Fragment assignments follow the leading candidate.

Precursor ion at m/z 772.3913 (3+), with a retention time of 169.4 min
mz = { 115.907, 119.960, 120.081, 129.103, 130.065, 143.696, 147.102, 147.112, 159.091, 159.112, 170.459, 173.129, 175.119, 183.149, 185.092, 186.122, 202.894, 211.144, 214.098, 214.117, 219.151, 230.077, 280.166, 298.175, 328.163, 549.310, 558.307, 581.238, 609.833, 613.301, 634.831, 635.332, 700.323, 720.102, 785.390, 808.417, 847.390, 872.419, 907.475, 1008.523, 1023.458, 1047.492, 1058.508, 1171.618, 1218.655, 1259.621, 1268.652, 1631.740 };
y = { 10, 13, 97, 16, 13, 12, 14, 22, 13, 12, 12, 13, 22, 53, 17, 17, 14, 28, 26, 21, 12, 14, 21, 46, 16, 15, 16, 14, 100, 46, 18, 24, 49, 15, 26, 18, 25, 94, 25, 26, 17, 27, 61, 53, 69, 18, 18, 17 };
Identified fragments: y(1) +K (147.112), y(5) (613.301), y(7) +TA (785.390), y(8) +S (872.419), y(10) +SV (1058.508), y(11) +L (1171.618), y(12) +P (1268.652), y(12) 2+ (634.831), y(15) 2+ +FLS (808.417), b(2) +ND (230.077), b(6) (700.323), b(7) +F (847.390), b(9) +LS (1047.492), y(1)-H2O (129.103), int(PL-CO) (183.149), int(SP) (185.092), int(PL) (211.144), int(LSP-H2O) (280.166), int(LSP) (298.175), imm(F) (120.081), y(12) 2+ iso1 (635.332)
Best match: NDKDNIFLSPLSVSTAFAM(+15.99)TK (prob. 99%)
Mods: oxidation on M19
Formula: C102H163N25O34S
Theoretical neutral mass: 2314.1515 Da
Intensity explained: 57%
Bond coverage: 10 of 20
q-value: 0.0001
Precursor neutral mass: 2314.152 Da
Stretches of unproven order: N1-D2, K3-I6, L8-S9, S12-V13, T15-A16, F17-T20

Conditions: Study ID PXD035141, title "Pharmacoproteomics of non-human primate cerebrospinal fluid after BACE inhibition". The sample was sourced from Macaca mulatta. CSF (50 µL) digested with LysC and trypsin by FASP, desalted on C18 STAGE tips. 1 µg peptides on EASY-nLC 1000, 50 cm C18 column, 270 min gradient, Q Exactive, top 10 fragmentation, label-free quantification. Experimental condition: material: cerebrospinal fluid. The digest was prepared with trypsin. The instrument in this experiment was Q Exactive; ions were fragmented by HCD.